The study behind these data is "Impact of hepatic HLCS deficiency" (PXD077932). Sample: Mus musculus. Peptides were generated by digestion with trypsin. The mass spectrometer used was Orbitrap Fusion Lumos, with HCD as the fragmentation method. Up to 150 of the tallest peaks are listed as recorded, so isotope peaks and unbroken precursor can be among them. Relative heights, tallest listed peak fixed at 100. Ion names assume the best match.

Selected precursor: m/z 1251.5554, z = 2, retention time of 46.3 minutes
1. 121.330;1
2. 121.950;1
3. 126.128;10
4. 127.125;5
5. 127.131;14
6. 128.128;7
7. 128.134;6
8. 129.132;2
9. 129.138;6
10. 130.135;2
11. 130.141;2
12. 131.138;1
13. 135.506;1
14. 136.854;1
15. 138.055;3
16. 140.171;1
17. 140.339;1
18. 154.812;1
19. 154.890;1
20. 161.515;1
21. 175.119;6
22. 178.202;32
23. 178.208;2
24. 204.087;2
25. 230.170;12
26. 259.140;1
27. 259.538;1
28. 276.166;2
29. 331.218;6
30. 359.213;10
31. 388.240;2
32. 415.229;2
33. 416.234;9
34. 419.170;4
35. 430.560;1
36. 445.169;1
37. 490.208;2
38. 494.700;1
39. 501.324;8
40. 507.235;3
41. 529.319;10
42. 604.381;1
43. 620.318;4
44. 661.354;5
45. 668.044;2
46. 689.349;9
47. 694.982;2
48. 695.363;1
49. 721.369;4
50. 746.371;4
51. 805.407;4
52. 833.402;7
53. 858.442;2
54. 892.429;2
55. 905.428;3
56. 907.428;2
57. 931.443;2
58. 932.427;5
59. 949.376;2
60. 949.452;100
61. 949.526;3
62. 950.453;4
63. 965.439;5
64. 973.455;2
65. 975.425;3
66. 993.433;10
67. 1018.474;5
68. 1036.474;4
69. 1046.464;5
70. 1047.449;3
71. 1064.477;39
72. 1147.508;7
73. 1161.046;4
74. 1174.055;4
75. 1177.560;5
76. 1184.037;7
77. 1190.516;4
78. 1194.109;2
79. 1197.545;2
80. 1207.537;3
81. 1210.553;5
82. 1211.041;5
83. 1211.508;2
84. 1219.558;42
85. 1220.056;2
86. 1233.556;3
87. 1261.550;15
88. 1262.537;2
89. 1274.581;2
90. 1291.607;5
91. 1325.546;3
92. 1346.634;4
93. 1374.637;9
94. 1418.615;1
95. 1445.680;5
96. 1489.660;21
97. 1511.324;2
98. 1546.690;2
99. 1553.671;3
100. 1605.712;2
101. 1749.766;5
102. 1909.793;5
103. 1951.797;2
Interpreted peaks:
y1	175.119
y2	276.166
y4	507.235
y5	620.318
y6	721.369
y8	892.429
y9	949.452
y11	1177.560
y12	1291.607
b1	359.213
b2	416.234
b3	529.319
b4	689.349
b5	746.371
b6	833.402
b7	993.433
b8	1064.477
b9	1211.508
b10	1325.546
b12	1553.671
y2-NH3	259.140
y3-NH3	419.170
y4-NH3	490.208
y9-H2O	931.443
y9-NH3	932.427
y10-NH3	1047.449
y12-NH3	1274.581
y13-CH4SO	1374.637
y14-CH4SO	1445.680
y15-CH4SO	1605.712
y17-CH4SO	1749.766
y18-CH4SO	1909.793
b7-H2O	975.425
b8-H2O	1046.464
b9-CH4SO	1147.508
b10-CH4SO	1261.550
b12-CH4SO	1489.660
b13-CH4SO	1546.690
a1	331.218
a2	388.240
a3	501.324
a4	661.354
a6	805.407
a7	965.439
a8	1036.474
precursor-CH4SO 2+	1219.558
intact tag	230.170
reporter ion	126.128
reporter ion	127.125
reporter ion	127.131
reporter ion	128.128
reporter ion	128.134
reporter ion	129.132
reporter ion	129.138
reporter ion	130.135
reporter ion	130.141
reporter ion	131.138
y9 13C	950.453
precursor-CH4SO 2+ 13C	1220.056
Best candidate: (+229.16)-EGIC(+57.02)GSC(+57.02)AM(+15.99)NIN(+0.98)GGNTLAC(+57.02)TR (confidence 0.99)
Molecular formula: C94[13C]4H165N30[15N]O37S4
Monoisotopic mass: 2501.0970 Da
Mass error: -0.3 ppm
Intensity explained: 79%
Protein: Succinate dehydrogenase [ubiquinone] iron-sulfur subunit, mitochondrial (Sdhb, Q9CQA3)
Neutral mass: 2501.096 Da